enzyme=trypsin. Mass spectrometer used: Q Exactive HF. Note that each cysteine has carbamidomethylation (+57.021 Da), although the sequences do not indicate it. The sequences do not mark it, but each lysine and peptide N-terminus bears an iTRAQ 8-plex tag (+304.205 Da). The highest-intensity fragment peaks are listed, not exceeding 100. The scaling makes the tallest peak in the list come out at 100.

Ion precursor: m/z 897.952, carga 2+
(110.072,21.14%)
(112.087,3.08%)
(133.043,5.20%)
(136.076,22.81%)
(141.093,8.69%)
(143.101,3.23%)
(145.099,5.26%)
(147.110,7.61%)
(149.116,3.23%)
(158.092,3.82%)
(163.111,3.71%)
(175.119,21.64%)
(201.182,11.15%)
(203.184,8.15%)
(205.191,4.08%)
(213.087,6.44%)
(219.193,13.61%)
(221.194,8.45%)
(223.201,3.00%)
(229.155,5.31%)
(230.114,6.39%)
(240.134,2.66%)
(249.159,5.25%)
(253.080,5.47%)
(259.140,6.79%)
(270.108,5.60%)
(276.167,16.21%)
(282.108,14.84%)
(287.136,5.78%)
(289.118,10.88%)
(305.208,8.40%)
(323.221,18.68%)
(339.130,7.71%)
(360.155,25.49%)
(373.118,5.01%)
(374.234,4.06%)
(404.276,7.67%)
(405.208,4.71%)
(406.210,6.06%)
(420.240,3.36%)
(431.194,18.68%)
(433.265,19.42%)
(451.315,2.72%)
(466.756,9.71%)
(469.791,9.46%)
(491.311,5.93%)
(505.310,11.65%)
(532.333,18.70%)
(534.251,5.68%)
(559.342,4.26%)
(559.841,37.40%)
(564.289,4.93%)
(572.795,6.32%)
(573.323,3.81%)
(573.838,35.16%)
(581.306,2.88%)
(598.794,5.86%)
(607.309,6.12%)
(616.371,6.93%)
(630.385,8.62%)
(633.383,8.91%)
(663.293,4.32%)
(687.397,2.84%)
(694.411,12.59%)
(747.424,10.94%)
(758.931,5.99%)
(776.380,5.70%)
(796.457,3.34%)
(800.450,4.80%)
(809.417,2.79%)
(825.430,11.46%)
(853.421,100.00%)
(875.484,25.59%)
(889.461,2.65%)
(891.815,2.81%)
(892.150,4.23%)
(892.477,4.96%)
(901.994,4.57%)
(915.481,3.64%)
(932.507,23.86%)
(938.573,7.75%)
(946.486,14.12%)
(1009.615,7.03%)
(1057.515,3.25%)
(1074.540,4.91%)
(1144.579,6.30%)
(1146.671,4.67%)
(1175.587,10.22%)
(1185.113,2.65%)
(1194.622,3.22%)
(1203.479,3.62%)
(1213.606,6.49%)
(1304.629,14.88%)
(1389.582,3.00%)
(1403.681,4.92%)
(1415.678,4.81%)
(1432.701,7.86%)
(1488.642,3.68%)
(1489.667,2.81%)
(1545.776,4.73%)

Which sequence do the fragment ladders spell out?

At charge 2+, a precursor m/z of 897.952 gives a neutral mass of 1793.889 Da.

b fragments, read from the N-terminus, starting with one proton (1.007):
b1 433.265: +432.258 = Q with the terminal +304.21
b2 532.333: +99.068 = V
b3 633.383: +101.050 = T
b4 747.424: +114.041 = N
b5 875.484: +128.060 = Q
b6 932.507: +57.023 = G
b8 1144.579: +212.072 = a gap consistent with D + P
b9 1304.629: +160.050 = C(+57.02)
b10 1403.681: +99.052 = V
End of the b ladder to MH+ - H2O: 373.21 = unidentified residues

Sequence with mass gaps: QVTNQG[212.072 Da]CV[373.21 Da].

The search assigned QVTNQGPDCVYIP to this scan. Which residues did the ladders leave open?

212.072 = PD (calculated 212.080)
373.21 = YIP (calculated 373.200)
Total: 1793.892 Da calculated, 1793.889 Da from the precursor.

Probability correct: 99%
Peak assignments: y(2) 229.155 | b(1) 433.265 | b(2) 532.333 | b(3) 633.383 | b(4) 747.424 | b(5) 875.484 | b(6) 932.507 | b(8) 1144.579 | b(9) 1304.629 | b(10) 1403.681 | b(6)-NH3 915.481 | imm. C(cam) 133.043 | imm. Y 136.076